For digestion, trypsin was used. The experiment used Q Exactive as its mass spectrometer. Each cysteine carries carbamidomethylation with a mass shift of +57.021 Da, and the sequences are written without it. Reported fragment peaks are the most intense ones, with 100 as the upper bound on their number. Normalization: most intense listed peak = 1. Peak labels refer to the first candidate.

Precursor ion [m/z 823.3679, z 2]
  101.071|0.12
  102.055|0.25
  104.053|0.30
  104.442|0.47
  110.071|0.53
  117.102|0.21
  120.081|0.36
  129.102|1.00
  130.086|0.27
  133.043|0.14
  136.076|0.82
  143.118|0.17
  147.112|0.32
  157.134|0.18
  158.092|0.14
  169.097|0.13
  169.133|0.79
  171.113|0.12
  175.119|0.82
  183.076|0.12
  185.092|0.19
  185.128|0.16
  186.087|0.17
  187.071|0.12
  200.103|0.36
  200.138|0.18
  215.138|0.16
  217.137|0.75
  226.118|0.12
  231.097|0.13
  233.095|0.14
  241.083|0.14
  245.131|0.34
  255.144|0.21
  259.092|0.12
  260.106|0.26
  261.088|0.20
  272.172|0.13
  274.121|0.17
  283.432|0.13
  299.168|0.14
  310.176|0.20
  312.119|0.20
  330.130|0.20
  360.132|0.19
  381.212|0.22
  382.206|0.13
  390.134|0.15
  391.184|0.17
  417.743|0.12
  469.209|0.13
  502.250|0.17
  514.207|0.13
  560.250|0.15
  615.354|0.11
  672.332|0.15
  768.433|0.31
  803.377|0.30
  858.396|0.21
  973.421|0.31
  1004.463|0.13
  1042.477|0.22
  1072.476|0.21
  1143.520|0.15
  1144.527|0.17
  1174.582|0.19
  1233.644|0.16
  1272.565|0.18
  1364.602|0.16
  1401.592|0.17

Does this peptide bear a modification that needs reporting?
No reportable modification.

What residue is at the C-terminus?
Lysine (K)

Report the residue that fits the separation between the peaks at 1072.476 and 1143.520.
A residue mass of 71.037, that of alanine (A), matches the observed gap of 71.044.

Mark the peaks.
y1 at 147.112 | y2 at 310.176 | y3 at 381.212 | y5 at 672.332 | y7 at 858.396 | y8 at 973.421 | y9 at 1072.476 | y10 at 1143.520 | y11 at 1272.565 | y12 at 1401.592 | b2 at 245.131 | y1-H2O at 129.102 | y1-NH3 at 130.086 | a2 at 217.137 | internal EEA-H2O at 312.119 | internal EEA at 330.130 | internal MEE at 390.134 | Q immonium at 101.071 | E immonium at 102.055 | M immonium at 104.053 | Y immonium at 136.076 | y10 M+1 at 1144.527

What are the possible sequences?
  IMEEAVDGEYQAYK | 0.90

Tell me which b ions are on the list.
b2.

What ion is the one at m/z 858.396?
Ion y7 is the peak at m/z 858.396: the last 7 residues (GEYQAYK), charge 1+.

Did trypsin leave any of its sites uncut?
Zero.